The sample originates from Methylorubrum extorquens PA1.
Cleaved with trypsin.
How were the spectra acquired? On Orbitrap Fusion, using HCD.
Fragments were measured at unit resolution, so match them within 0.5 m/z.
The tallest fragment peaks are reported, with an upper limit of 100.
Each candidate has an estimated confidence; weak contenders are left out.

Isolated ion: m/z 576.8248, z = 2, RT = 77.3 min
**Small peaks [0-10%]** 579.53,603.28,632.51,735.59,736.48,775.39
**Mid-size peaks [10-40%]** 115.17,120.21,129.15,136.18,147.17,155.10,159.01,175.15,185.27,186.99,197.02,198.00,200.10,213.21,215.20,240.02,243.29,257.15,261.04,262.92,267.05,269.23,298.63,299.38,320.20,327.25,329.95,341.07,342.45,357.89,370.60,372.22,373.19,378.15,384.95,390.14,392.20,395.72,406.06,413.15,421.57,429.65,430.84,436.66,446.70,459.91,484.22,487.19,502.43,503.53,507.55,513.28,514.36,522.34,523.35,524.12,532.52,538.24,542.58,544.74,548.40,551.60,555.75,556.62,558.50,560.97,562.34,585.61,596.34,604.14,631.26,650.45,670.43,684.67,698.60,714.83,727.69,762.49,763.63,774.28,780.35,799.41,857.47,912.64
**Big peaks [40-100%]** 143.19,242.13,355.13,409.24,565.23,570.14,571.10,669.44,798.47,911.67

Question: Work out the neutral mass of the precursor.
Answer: In daltons, 1151.635, from (m/z − 1.00728) × 2.

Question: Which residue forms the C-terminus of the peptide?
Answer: Arginine (R).

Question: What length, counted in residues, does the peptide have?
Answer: It has 10 residues.

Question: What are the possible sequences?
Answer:
1) AAVLEFLYAR (99%)

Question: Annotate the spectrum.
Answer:
y1: 175.15
y3: 409.24
y4: 522.34
y5: 669.44
y6: 798.47
y7: 911.67
b2: 143.19
b3: 242.13
b4: 355.13
b5: 484.22
y3-NH3: 392.20
a2: 115.17
a4: 327.25
immonium F: 120.21
immonium Y: 136.18
y4 M+1: 523.35
y5 M+1: 670.43
y6 M+1: 799.41
y7 M+1: 912.64

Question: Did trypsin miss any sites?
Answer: Missed sites: 0.

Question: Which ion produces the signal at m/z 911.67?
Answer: mz=911.67; ion=y7; description=the last 7 residues (LEFLYAR), charge 1+

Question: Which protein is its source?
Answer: ABC transporter ATP-binding protein (ntrCD, A0A1S1P565), residues 247 to 256.